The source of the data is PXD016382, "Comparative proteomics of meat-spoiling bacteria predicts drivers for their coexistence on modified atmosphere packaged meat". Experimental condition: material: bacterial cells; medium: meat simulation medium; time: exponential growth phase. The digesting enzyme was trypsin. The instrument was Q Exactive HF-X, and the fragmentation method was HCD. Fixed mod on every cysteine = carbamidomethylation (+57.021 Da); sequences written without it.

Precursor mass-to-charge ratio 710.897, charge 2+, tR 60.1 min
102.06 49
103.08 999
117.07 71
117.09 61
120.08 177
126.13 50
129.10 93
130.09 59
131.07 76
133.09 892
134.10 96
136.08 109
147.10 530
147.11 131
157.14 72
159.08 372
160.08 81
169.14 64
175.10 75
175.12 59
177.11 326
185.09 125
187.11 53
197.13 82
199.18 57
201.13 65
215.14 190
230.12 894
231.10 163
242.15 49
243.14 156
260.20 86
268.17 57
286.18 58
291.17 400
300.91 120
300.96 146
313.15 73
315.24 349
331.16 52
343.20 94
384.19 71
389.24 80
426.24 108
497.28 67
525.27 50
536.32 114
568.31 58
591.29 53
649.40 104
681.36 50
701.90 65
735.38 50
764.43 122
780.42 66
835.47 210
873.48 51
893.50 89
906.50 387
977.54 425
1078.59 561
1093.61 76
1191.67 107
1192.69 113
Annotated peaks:
102.06,imm. E
120.08,imm. F
129.10,y1-H2O
130.09,y1-NH3
147.11,y1
159.08,b2
230.12,b3
242.15,GAL internal
260.20,y2
268.17,ALT-H2O internal
286.18,ALT internal
343.20,b4
389.24,y3
426.24,b5-H2O
497.28,b6-H2O
536.32,y4
568.31,b7-H2O
649.40,y5
701.90,prec-H2O++
764.43,y6
835.47,y7
906.50,y8
977.54,y9
1078.59,y10
1191.67,y11
Proposed sequence: TGALTAAADIFELK
Confidence in the match: confident, 99%
Mods: none; Chemical formula: C64H105N15O21; Calculated mass: 1419.7609 Da; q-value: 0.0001; Protein: Amidohydrolase (RAK27_02395, A0AAW9K251); Organism: Carnobacterium maltaromaticum; Precursor neutral mass: 1419.779 Da